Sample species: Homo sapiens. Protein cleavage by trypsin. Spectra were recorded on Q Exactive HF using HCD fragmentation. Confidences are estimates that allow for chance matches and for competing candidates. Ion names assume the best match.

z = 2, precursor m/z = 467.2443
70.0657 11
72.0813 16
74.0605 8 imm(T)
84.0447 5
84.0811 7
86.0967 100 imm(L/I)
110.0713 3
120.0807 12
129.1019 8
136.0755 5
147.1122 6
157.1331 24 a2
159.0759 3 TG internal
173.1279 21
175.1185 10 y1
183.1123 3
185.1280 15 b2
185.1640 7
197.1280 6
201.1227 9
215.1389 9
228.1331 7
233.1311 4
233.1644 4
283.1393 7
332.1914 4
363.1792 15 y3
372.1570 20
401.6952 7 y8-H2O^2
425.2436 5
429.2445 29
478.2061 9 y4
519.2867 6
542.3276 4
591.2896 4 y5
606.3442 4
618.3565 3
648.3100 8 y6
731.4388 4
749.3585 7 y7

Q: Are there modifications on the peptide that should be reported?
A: Nope.

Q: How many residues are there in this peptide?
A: Length: 9 residues.

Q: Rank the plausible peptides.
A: LATGLDGMR
Confidence: firm

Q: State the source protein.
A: Opioid-binding protein/cell adhesion molecule (OPCML, Q14982), residues 263 to 271.

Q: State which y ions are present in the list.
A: y1, y3, y4, y5, y6 and y7.

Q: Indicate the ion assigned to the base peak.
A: At m/z 86.0967 the ion is imm(L/I), which denotes the immonium ion of leucine or isoleucine.